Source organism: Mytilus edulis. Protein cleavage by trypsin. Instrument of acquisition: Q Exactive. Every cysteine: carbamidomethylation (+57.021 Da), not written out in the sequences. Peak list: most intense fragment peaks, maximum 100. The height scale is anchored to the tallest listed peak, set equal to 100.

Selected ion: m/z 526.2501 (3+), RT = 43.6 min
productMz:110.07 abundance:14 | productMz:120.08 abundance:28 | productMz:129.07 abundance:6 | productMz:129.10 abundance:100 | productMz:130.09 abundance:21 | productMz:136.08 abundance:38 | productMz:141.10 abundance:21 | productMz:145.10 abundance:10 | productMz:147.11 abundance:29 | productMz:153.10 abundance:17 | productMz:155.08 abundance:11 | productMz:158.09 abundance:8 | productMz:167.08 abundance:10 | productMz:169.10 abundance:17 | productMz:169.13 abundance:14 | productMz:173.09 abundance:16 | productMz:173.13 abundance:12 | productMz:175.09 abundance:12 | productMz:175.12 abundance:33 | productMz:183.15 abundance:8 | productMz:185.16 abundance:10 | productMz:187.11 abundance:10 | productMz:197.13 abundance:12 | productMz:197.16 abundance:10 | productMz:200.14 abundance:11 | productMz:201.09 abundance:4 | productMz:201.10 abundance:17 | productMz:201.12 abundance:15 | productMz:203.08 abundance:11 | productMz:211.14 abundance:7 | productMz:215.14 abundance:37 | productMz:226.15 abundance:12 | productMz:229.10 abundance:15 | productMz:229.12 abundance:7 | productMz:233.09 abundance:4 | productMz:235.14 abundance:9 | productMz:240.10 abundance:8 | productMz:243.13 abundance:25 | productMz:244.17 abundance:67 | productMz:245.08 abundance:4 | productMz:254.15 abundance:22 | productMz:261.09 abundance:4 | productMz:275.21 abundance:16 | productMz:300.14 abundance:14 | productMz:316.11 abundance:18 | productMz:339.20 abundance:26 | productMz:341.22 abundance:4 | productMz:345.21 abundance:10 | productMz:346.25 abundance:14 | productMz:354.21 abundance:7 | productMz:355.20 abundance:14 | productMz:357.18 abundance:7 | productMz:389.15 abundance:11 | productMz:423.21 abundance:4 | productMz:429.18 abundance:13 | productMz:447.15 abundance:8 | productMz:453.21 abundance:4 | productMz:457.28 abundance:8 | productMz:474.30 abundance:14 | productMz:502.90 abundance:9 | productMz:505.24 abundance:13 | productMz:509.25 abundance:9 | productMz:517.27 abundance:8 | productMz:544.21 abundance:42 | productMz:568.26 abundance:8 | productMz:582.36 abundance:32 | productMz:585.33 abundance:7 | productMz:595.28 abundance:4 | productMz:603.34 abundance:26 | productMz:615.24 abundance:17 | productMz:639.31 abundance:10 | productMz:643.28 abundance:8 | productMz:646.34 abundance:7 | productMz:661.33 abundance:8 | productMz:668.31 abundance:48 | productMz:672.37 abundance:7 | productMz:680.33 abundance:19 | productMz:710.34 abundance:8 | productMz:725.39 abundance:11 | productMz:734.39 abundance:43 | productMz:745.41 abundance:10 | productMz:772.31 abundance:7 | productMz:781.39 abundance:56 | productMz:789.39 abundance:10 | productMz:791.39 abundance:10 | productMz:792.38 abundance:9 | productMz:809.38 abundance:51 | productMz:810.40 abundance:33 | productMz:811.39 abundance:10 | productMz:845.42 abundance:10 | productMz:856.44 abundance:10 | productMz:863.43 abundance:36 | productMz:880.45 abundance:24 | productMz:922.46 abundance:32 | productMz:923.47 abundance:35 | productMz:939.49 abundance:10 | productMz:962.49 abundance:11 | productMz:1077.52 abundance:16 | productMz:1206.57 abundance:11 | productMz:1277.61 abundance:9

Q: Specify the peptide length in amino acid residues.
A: Number of residues: 14.

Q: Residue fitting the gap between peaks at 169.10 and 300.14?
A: Here the gap is 131.04, a match for methionine (M) with its residue mass of 131.04.

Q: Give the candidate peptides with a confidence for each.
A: APMAEDVEMEQAKK - secure

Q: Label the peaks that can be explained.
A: 129.10 y1-H2O, 130.09 y1-NH3, 141.10 a2, 147.11 y1, 169.10 b2, 275.21 y2, 300.14 b3, 316.11 int AED, 346.25 y3, 389.15 int MEQ, 423.21 y7-H2O++, 429.18 int PMAE, 447.15 int MAED, 457.28 y4-NH3, 474.30 y4, 544.21 int PMAED, 585.33 y5-H2O, 603.34 y5, 615.24 b6, 639.31 y11++, 643.28 int PMAEDV, 734.39 y6, 845.42 y7-H2O, 863.43 y7, 962.49 y8, 1077.52 y9, 1206.57 y10, 1277.61 y11